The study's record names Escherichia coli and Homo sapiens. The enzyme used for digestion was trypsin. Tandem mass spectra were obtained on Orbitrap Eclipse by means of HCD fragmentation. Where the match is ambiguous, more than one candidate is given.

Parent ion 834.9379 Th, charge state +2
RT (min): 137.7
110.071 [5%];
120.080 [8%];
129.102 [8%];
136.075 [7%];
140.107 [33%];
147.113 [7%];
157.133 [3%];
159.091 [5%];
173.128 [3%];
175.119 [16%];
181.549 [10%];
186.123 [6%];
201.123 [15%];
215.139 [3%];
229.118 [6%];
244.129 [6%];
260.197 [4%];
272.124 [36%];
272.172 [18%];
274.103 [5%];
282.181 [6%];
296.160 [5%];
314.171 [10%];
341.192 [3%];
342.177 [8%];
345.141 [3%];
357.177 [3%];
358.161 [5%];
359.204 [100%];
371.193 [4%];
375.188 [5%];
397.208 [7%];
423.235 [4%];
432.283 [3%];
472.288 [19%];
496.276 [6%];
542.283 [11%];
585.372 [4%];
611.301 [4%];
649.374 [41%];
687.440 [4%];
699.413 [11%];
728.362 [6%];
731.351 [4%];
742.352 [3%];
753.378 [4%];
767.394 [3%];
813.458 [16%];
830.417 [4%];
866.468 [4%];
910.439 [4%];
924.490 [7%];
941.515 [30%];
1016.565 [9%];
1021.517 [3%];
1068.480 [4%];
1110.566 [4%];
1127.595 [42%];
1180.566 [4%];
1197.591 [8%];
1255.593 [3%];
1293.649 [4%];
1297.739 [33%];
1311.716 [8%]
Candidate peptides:
#1 DLEK(prop)WQNNLLPSR, probable, 90%
Calculated monoisotopic mass: 1667.8631 Da
Precursor error: -1.1 ppm
Bonds covered: 10 of 12
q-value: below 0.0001
Protein match: Small ribosomal subunit protein uS8 (RPS15A, P62244)
Location: 85-97
Neutral mass: 1667.861 Da
Fragment matches:
110.071 [5%] = n/a;
120.080 [8%] = n/a;
129.102 [8%] = n/a;
136.075 [7%] = n/a;
140.107 [33%] = n/a;
147.113 [7%] = n/a;
157.133 [3%] = n/a;
159.091 [5%] = immonium W;
173.128 [3%] = n/a;
175.119 [16%] = y1;
181.549 [10%] = n/a;
186.123 [6%] = n/a;
201.123 [15%] = a2;
215.139 [3%] = n/a;
229.118 [6%] = b2;
244.129 [6%] = n/a;
260.197 [4%] = n/a;
272.124 [36%] = n/a;
272.172 [18%] = n/a;
274.103 [5%] = n/a;
282.181 [6%] = n/a;
296.160 [5%] = int EK(prop)-H2O;
314.171 [10%] = int EK(prop);
341.192 [3%] = y3-H2O;
342.177 [8%] = y3-NH3;
345.141 [3%] = n/a;
357.177 [3%] = n/a;
358.161 [5%] = b3;
359.204 [100%] = y3;
371.193 [4%] = n/a;
375.188 [5%] = n/a;
397.208 [7%] = n/a;
423.235 [4%] = n/a;
432.283 [3%] = n/a;
472.288 [19%] = y4;
496.276 [6%] = n/a;
542.283 [11%] = b4;
585.372 [4%] = y5;
611.301 [4%] = n/a;
649.374 [41%] = n/a;
687.440 [4%] = n/a;
699.413 [11%] = y6;
728.362 [6%] = b5;
731.351 [4%] = n/a;
742.352 [3%] = n/a;
753.378 [4%] = n/a;
767.394 [3%] = n/a;
813.458 [16%] = y7;
830.417 [4%] = n/a;
866.468 [4%] = n/a;
910.439 [4%] = n/a;
924.490 [7%] = y8-NH3;
941.515 [30%] = y8;
1016.565 [9%] = n/a;
1021.517 [3%] = n/a;
1068.480 [4%] = n/a;
1110.566 [4%] = y9-NH3;
1127.595 [42%] = y9;
1180.566 [4%] = b9-NH3;
1197.591 [8%] = b9;
1255.593 [3%] = n/a;
1293.649 [4%] = b10-NH3;
1297.739 [33%] = n/a;
1311.716 [8%] = y10